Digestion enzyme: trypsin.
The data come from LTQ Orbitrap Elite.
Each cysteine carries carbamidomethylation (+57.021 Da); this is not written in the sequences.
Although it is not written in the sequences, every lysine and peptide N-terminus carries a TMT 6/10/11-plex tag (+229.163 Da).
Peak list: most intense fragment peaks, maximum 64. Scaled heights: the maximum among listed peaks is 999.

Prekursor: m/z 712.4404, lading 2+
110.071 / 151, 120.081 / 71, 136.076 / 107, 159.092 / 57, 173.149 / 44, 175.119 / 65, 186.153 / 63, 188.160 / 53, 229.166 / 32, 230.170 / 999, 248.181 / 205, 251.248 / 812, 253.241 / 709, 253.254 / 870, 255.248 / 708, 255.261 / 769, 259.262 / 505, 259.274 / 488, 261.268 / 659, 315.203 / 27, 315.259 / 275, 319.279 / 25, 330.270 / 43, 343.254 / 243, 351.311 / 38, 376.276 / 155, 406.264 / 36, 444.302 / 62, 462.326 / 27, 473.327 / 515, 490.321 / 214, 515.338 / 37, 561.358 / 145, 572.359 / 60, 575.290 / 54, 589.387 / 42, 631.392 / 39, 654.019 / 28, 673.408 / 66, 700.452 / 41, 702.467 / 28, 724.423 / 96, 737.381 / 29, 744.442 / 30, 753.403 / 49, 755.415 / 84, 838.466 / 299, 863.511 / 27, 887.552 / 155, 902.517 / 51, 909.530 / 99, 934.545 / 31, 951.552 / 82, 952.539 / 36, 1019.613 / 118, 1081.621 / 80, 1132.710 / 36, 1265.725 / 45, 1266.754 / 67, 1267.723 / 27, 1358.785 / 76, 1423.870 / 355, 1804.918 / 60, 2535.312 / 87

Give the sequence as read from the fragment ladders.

The precursor m/z of 712.4404 at charge 2+ translates to a neutral mass of 1422.866 Da.

Take water plus a proton (19.018) as the start and read the y series from the C-terminus:
y1 376.276: +357.258 = K(+229.16)
y2 473.327: +97.051 = P
y4 700.452: +227.125 = a gap that may be A + R, or L/I + N, or Q + V (this step gives no order)
y5 863.511: +163.059 = Y
y6 934.545: +71.034 = A
y7 1081.621: +147.076 = F
From the last y ion up to MH+: 342.25 = L/I with the terminal +229.16

b series, read from the N-terminus, beginning at a proton (1.007):
b1 343.254: +342.247 = L/I with the terminal +229.16
b2 490.321: +147.067 = F
b3 561.358: +71.037 = A
b4 724.423: +163.065 = Y
b5 838.466: +114.043 = N
b6 951.552: +113.086 = L/I
Gap from the last b ion to MH+ - H2O: 454.31 = a gap that may be K(+229.16) + P (this step gives no order)

The matched peptide reads IFAYNIPK and has a calculated mass of 1422.864 Da. The steps do not tell L from I, so the letters chosen there are not shown by the ladders.

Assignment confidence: secure, 99%
Assigned peaks: 120.081 imm F, 136.076 imm Y, 230.170 cleaved tag, 315.259 a1, 343.254 b1, 376.276 y1, 462.326 a2, 473.327 y2, 490.321 b2, 561.358 b3, 700.452 y4, 724.423 b4, 838.466 b5, 863.511 y5, 934.545 y6, 951.552 b6, 1081.621 y7, 1423.870 parent